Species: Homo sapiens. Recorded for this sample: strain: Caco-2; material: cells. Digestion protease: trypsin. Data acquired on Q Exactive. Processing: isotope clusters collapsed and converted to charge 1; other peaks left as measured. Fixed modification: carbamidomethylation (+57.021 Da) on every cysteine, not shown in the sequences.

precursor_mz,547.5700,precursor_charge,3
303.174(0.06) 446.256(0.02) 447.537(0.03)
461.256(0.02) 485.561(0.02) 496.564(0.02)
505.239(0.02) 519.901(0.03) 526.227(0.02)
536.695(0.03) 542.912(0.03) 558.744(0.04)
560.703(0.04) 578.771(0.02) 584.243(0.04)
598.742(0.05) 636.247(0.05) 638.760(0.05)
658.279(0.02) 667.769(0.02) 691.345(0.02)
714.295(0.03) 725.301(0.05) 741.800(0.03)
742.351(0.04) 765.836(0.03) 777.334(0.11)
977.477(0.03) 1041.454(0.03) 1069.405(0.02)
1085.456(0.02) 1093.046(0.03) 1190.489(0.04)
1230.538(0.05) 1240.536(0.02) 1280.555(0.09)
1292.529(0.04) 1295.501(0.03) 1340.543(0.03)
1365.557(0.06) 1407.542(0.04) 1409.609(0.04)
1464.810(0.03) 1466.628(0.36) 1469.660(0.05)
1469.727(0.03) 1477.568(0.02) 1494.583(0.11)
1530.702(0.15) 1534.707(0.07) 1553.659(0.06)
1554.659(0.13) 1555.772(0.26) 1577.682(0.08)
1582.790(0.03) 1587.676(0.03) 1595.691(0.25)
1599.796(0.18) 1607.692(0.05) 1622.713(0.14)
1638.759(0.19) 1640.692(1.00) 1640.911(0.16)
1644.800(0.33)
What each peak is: no assignments
Candidate: no peptide assigned